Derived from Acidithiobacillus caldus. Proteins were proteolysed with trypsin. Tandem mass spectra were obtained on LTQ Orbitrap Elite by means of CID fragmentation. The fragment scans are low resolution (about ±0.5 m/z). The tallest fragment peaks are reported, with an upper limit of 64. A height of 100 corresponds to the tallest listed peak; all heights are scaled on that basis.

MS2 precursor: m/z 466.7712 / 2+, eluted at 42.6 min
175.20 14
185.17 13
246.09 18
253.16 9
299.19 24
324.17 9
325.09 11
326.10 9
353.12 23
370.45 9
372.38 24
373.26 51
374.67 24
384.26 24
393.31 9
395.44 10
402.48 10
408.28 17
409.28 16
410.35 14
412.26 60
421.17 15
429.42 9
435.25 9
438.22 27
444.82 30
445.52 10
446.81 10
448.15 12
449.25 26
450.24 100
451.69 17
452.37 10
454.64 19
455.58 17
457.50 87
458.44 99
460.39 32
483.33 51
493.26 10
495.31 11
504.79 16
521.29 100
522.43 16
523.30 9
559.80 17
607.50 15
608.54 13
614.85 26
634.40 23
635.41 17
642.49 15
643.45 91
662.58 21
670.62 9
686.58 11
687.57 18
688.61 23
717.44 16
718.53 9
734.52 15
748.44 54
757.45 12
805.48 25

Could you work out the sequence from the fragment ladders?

At charge 2+, a precursor m/z of 466.7712 gives a neutral mass of 931.528 Da.

y ions in order from the C-terminus, measured from water plus a proton (19.018):
y1 175.20: +156.18 = R
y2 246.09: +70.89 = A
y3 393.31: +147.22 = F
y4 450.24: +56.93 = G
y5 521.29: +71.05 = A
y6 634.40: +113.11 = L/I
y7 748.44: +114.04 = N
MH+ minus the last y ion: 184.10 = possibly A + L/I, or P + S (order not shown)

b-ion series, N-terminus onward, starting at 1.007 (a proton):
b2 185.17: +184.16 = possibly A + L/I, or P + S (order not shown)
b3 299.19: +114.02 = N
b4 412.26: +113.07 = L/I
b5 483.33: +71.07 = A

That gives [gap 184.16]NLAGFAR; these steps do not settle the rest. Each L may be isoleucine.

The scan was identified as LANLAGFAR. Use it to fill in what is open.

LA weighs 184.121, for the gap of 184.16.
Calculated mass 931.524 Da; observed 931.528 Da.

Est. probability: 0.99
Peak assignments: 175.20 = y1, 185.17 = b2, 246.09 = y2, 299.19 = b3, 393.31 = y3, 412.26 = b4, 450.24 = y4, 457.50 = p-H2O^2, 483.33 = b5, 521.29 = y5, 522.43 = y5+i, 634.40 = y6, 748.44 = y7